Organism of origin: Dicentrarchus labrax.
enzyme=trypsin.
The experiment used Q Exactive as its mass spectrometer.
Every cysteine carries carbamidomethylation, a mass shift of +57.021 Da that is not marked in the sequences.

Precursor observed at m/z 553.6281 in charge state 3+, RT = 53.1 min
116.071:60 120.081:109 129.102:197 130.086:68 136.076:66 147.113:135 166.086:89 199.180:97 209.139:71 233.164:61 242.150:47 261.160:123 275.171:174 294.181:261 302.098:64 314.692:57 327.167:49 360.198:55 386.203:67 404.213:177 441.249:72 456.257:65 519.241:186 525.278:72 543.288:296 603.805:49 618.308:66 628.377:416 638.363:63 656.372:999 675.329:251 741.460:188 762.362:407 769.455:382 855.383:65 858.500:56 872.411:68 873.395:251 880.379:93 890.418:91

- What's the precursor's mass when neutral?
  The neutral mass is 1657.862 Da, from (m/z − 1.00728) × 3.

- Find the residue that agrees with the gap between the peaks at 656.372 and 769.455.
  For a gap of 113.083, the match is leucine or isoleucine (L/I), with residue mass 113.084.

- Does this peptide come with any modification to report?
  No reportable modification.

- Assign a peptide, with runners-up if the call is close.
  ARVESLIQSGVDEGAK (99%)

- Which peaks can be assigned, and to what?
  - b6, 656.37
- a6, 628.38
- y8, 762.36
- b7, 769.46
- b5, 543.29
- y7, 675.33
- y9-NH3, 873.40
- y1-H2O, 129.10
- a7, 741.46
- y5, 519.24
- y4, 404.21
- y3, 275.17
- y1, 147.11
- y9, 890.42
- b5-H2O, 525.28
- y1-NH3, 130.09
- y9-H2O, 872.41
- y4-H2O, 386.20
- y6, 618.31
- b4, 456.26
- int(DEG), 302.10
- b6-H2O, 638.36
- int(IQ), 242.15

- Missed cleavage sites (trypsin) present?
  Yes; the enzyme missed 1, after R2.

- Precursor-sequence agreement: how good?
  The calculated m/z comes out at 553.6284, for an error of -0.6 ppm.

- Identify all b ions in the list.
  b4, b5, b6 and b7.